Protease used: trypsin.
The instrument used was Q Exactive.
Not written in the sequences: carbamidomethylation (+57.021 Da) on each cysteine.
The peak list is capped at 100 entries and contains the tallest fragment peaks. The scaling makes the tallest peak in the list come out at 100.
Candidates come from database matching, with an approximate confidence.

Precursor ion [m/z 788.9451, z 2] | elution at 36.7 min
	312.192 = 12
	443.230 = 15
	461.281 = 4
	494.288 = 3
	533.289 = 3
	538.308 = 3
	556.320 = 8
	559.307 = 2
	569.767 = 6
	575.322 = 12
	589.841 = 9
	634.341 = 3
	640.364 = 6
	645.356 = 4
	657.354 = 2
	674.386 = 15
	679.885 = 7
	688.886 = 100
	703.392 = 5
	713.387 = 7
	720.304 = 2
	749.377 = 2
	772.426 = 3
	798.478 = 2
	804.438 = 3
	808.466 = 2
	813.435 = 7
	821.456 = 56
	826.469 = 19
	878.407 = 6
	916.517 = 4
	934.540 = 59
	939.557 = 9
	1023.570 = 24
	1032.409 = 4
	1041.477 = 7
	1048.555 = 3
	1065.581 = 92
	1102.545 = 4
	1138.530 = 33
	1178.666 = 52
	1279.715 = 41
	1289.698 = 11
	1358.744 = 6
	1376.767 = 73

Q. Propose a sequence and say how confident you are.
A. {"SIPTIMIFVNGEKK": "99%"}

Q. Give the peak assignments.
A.
312.192  int IPT
533.289  y9(2+)
556.320  int PTIMI
575.322  y5
589.841  y10(2+)
640.364  y11(2+)
657.354  y6-17
674.386  y6
679.885  y12-18(2+)
688.886  y12(2+)
703.392  int PTIMIF
821.456  y7
934.540  y8
1048.555  y9-17
1065.581  y9
1178.666  y10
1279.715  y11
1376.767  y12
Likely co-fragmented peptide: KLTESPGLINSSPYEDGWMIK, 3+, precursor 789.07. Ions: b5 559.307, y5 634.341, b7 713.387, b8 826.469, y7 878.407, b9 939.557, y8 1041.477, y9 1138.530